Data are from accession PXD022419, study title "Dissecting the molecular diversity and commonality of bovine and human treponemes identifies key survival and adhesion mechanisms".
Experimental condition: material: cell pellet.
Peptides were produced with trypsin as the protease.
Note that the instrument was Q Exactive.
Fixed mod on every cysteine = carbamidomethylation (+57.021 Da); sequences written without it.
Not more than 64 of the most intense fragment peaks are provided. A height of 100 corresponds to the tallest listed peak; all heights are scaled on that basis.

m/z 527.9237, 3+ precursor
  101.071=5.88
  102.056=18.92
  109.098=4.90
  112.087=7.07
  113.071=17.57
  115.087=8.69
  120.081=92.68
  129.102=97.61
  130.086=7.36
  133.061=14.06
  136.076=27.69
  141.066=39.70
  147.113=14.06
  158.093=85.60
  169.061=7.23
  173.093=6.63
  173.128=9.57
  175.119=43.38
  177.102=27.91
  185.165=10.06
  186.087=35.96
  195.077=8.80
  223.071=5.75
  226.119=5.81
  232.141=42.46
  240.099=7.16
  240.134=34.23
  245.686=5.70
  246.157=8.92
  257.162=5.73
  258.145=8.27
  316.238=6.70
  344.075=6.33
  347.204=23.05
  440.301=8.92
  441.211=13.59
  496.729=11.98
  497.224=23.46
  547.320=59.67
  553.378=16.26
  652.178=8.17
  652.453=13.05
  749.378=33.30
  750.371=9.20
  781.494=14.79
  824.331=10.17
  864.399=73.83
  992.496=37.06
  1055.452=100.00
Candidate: NAAGFEKDSDSLTAR
Assignment confidence: secure
Theoretical neutral mass: 1580.7431 Da
Intensity explained: 49%
Stretches of unproven order: N1-A2, A3-E6, S9-D10, S11-L12
Ions assigned:
* 175.12 = y1
* 246.16 = y2
* 347.20 = y3
* 547.32 = y5
* 749.38 = y7
* 864.40 = y8
* 992.50 = y9
* 186.09 = b2
* 169.06 = b2-NH3
* 240.10 = b3-NH3
* 158.09 = a2
* 173.09 = internal TA
* 240.13 = internal EK-H2O
* 258.15 = internal EK
* 102.06 = imm E
* 112.09 = imm R-NH3
* 120.08 = imm F